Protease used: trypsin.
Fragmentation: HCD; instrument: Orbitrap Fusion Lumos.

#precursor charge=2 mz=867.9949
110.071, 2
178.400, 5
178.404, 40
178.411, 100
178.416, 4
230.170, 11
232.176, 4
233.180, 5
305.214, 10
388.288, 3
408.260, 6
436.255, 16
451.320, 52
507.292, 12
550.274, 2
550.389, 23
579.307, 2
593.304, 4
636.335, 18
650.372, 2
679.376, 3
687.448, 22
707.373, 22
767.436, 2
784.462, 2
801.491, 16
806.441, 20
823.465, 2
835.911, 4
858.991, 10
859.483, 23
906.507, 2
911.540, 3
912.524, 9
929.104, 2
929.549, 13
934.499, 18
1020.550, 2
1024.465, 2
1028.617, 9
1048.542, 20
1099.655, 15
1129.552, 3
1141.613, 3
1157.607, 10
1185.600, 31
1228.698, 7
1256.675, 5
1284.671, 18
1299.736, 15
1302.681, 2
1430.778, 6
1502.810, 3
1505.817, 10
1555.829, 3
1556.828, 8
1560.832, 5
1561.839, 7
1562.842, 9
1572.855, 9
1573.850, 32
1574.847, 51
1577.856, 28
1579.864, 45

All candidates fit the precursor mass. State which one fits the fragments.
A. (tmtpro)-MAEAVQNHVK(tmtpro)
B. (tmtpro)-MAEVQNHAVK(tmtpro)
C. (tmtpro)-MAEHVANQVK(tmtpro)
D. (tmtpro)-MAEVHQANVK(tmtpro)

Answer: A

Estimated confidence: 99%
Fragment annotation: imm(H) = 110.071, whole tag = 305.214, a1 = 408.260, b1 = 436.255, y1 = 451.320, b2 = 507.292, y2 = 550.389, b8++ = 593.304, b3 = 636.335, y9++ = 650.372, a4 = 679.376, y3 = 687.448, b4 = 707.373, y4-NH3 = 784.462, y4 = 801.491, b5 = 806.441, parent-H2O++ = 858.991, parent-NH3++ = 859.483, a6 = 906.507, y5-NH3 = 912.524, y5 = 929.549, b6 = 934.499, a7 = 1020.550, y6 = 1028.617, b7 = 1048.542, y7 = 1099.655, a8 = 1157.607, b8 = 1185.600, y8 = 1228.698, a9 = 1256.675, b9 = 1284.671, y9 = 1299.736